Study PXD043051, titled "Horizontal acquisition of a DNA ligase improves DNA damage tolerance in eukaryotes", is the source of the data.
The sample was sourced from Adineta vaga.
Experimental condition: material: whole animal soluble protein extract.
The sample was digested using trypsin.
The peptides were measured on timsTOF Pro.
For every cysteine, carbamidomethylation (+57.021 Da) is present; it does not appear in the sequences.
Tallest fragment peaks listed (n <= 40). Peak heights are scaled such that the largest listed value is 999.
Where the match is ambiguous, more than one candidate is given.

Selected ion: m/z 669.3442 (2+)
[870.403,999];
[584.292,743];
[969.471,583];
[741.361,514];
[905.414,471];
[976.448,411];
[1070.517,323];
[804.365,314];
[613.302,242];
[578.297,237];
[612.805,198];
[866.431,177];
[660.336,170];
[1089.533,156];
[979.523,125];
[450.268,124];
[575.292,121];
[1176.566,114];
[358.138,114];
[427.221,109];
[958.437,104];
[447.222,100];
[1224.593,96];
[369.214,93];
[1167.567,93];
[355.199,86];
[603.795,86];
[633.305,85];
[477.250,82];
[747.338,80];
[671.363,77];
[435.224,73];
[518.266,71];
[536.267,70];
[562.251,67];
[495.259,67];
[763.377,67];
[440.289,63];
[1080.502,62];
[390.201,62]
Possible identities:
- LGPTVEYTCVAK (very high, 99%)
PTMs: only the fixed ones | Monoisotopic mass: 1336.6697 Da | Precursor error: +3.1 ppm | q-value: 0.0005 | Neutral mass: 1336.674 Da
Peak labels: int GPTV at 355.199, b4 at 369.214, int PTVE at 427.221, b5-H2O at 450.268, y4 at 477.250, y5 at 578.297, y10²⁺ at 584.292, y11-H2O²⁺ at 603.795, y11²⁺ at 612.805, y11²⁺ 13C at 613.302, parent-H2O²⁺ at 660.336, y6 at 741.361, y7 at 870.403, y8 at 969.471, y9 at 1070.517, y10 at 1167.567, y11 at 1224.593